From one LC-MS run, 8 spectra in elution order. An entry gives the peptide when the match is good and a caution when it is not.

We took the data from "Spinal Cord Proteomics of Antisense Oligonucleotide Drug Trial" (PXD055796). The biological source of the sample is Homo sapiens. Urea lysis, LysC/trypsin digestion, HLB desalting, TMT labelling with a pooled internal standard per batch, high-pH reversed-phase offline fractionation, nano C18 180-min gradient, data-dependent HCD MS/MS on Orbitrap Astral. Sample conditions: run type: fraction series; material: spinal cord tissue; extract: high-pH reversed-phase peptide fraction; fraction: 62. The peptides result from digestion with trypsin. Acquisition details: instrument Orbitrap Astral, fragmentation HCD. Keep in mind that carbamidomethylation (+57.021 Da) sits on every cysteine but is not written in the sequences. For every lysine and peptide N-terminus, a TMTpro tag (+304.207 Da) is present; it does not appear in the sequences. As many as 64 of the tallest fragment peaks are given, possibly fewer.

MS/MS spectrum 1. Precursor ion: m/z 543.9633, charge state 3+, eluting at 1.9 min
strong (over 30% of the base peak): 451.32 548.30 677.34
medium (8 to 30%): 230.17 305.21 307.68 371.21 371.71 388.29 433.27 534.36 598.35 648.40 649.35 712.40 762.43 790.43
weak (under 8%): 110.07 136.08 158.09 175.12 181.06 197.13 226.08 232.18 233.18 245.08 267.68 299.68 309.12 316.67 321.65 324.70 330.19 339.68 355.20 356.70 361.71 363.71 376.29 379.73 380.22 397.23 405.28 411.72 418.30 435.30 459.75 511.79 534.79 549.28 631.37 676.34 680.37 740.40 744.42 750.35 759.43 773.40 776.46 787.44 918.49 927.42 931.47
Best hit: QDEIQNM[+15.9949]K, probability 99%
Modified residues: oxidation on M7
Mass error: -0.5 ppm
Source protein: Vimentin (VIM, P08670)
Cleavage: one end was not made by the enzyme
Fragment annotation: int(DE) (245.08), y2-64^2 (267.68), y2^2 (299.68), intact tag (305.21), y3-64^2 (324.70), y3^2 (356.70), a1 (405.28), b1 (433.27), y1 (451.32), y2-64 (534.36), b2 (548.30), y2 (598.35), y3-64 (648.40), a3 (649.35), b3 (677.34), y3 (712.40), a4 (762.43), b4-17 (773.40), y4-64 (776.46), b4 (790.43), b5 (918.49)

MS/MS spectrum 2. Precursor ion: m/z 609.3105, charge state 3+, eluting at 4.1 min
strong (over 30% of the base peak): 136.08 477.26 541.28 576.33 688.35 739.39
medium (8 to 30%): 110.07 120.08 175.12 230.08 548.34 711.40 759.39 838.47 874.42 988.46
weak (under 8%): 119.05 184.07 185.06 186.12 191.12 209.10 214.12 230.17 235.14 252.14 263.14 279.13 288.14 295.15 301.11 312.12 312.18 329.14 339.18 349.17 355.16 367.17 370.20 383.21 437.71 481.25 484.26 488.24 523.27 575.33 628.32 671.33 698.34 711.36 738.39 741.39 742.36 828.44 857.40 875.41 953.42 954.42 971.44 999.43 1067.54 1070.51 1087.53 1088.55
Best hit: GDVYVNDAFGTAHR, probability 99%
Modified residues: only the fixed ones
Mass error: +0.9 ppm
Cleavage: one end was not made by the enzyme
Fragment annotation: imm(H) (110.07), imm(F) (120.08), imm(Y) (136.08), y1 (175.12), int(VN-28) (186.12), int(AH) (209.10), int(VN) (214.12), int(ND) (230.08), int(VY-28) (235.14), int(VY) (263.14), y2-17 (295.15), int(NDA) (301.11), y2 (312.18), int(VND) (329.14), int(GTAH) (367.17), y3 (383.21), y8^2 (437.71), b2 (477.26), y4 (484.26), y5-18 (523.27), y5 (541.28), a3 (548.34), b3 (576.33), y6-17 (671.33), y6 (688.35), a4 (711.40), b4 (739.39), y7-17 (742.36), y7 (759.39), b5 (838.47), y8-17 (857.40), y8 (874.42), y9-17 (971.44), y9 (988.46), b7 (1067.54), y10-17 (1070.51), y10 (1087.53)

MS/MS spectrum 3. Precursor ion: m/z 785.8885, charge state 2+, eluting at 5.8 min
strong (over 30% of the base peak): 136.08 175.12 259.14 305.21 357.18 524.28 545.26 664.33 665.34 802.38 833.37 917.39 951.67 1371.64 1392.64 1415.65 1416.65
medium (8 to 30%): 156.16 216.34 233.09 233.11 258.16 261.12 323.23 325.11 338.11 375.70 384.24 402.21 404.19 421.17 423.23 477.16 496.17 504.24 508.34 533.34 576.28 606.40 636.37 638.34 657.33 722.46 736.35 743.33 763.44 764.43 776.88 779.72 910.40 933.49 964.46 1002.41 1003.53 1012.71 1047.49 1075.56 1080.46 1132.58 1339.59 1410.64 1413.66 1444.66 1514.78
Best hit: SVYDYDTFTR, probability 99%
Modified residues: only the fixed ones
Mass error: -0.7 ppm
Source protein: Myoferlin (MYOF, Q9NZM1)
Cleavage: one end was not made by the enzyme
Fragment annotation: imm(Y) (136.08), y1 (175.12), y2-18 (258.16), y2-17 (259.14), intact tag (305.21), y3 (423.23), y4 (524.28), b3-18 (636.37), precursor-18^2 (776.88), y6 (802.38), y7 (917.39), b6 (1047.49), y8 (1080.46)

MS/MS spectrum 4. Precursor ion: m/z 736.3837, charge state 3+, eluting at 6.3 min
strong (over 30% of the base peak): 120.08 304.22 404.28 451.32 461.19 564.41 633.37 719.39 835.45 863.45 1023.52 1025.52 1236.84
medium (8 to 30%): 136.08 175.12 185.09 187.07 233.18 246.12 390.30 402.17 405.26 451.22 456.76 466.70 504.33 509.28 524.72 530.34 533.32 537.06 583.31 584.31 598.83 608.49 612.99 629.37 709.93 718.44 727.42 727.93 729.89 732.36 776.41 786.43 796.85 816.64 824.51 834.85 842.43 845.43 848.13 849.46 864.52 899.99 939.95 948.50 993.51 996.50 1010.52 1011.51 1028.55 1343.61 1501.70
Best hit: VEADGSFPSM[+15.9949]QGDLK with an M+2 precursor, probability 85%; alternatively VEADGSFP[+15.9949]SMQGDLK with an M+2 precursor, probability 15%
Modified residues: oxidation on M10
Source protein: Protein AHNAK2 (AHNAK2, Q8IVF2)
Fragment annotation for the leading candidate: imm(F) (120.08), b1 (404.28), y1 (451.32), b2 (533.32), y2 (564.41), y4-18 (718.44), b4 (719.39), b5 (776.41), a6 (835.45), b6-18 (845.43), b6 (863.45), y5 (864.52), b7 (1010.52)

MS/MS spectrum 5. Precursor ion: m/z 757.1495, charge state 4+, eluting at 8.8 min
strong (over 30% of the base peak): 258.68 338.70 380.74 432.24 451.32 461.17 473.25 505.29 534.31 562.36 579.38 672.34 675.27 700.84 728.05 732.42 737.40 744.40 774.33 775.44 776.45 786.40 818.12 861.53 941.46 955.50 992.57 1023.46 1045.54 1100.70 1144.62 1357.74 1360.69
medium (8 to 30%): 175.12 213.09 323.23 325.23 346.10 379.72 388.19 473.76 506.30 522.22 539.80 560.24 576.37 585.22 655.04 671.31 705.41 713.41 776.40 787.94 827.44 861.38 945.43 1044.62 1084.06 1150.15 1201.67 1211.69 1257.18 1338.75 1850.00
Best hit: AEVTAPDGEVSLPSM[+15.9949]EVDVQAQK with an M+1 precursor, probability 65%; alternatively AEVTAPDGEVSLP[+15.9949]SMEVDVQAQK with an M+1 precursor, probability 20%
Source protein: Protein AHNAK2 (AHNAK2, Q8IVF2)
Fragment annotation for the leading candidate: y1 (451.32), b2 (505.29), y2-17 (562.36), a3 (576.37), y2 (579.38), b4 (705.41), y11-64^2 (744.40), y11^2 (776.40), b5 (776.45), y6 (992.57), b8 (1045.54), b11 (1360.69)

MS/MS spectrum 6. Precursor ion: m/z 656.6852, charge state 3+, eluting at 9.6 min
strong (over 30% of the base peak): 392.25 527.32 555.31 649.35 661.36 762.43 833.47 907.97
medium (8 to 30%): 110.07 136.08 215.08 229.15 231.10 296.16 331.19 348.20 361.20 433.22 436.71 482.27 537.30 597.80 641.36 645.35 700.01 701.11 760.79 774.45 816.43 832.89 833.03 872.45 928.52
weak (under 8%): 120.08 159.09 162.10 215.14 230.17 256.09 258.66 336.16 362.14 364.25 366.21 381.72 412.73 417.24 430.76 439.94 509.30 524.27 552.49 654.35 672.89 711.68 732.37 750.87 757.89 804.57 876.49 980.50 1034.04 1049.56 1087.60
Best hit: AASDIAMTELPPTHPI, probability 90%
Modified residues: only the fixed ones
Mass error: -1.1 ppm
Source protein: 14-3-3 protein epsilon (YWHAE, P62258)
Cleavage: one end was not made by the enzyme
Fragment annotation: imm(H) (110.07), y2 (229.15), int(PPT) (296.16), y6^2 (331.19), int(PTH) (336.16), y3-18 (348.20), int(MTE) (362.14), y3 (366.21), int(PPTH) (433.22), b4 (649.35), y6 (661.36), b5 (762.43), y7 (774.45), b6 (833.47)

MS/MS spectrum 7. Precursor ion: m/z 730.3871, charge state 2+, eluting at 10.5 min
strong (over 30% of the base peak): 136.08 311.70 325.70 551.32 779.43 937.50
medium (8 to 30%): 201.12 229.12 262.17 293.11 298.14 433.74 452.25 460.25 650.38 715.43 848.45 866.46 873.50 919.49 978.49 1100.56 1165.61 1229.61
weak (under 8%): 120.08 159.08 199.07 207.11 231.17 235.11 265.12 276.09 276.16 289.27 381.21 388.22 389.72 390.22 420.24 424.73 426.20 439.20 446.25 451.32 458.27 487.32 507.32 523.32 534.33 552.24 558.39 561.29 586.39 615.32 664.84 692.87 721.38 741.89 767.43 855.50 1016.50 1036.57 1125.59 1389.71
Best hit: M[+15.9949]VVESAYEVI, probability 99%
Modified residues: oxidation on M1
Mass error: -0.3 ppm
Source protein: L-lactate dehydrogenase B chain (LDHB, P07195)
Cleavage: one end was not made by the enzyme
Fragment annotation: imm(Y) (136.08), int(SA) (159.08), int(VE-28) (201.12), int(AY-28) (207.11), int(VE) (229.12), y2 (231.17), int(AY) (235.11), int(YE-28) (265.12), int(YE) (293.11), b1 (452.25), b2-64 (487.32), a2 (523.32), b2 (551.32), b3 (650.38), b4-64 (715.43), precursor-18^2 (721.38), b4 (779.43), b5-18 (848.45), b5 (866.46), b6-64 (873.50), b6-18 (919.49), b6 (937.50), b7-64 (1036.57), b7 (1100.56), b8-64 (1165.61), b8 (1229.61)

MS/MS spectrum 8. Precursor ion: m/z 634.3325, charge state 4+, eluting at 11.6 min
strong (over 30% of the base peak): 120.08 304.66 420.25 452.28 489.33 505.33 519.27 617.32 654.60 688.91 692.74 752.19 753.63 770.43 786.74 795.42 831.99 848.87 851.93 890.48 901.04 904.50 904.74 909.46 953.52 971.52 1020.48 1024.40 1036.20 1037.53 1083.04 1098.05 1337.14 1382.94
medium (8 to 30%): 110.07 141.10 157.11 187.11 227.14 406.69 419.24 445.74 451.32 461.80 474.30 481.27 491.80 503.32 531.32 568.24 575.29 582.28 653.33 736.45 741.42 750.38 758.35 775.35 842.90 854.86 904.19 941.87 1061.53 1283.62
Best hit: ALSCTAEEQGVLPDDLSGVIR, probability 60%
Fragment annotation: b2 (489.33), y5 (531.32), y7-18 (741.42), b6-18 (890.48), y9-18 (953.52), y9 (971.52), b7 (1037.53)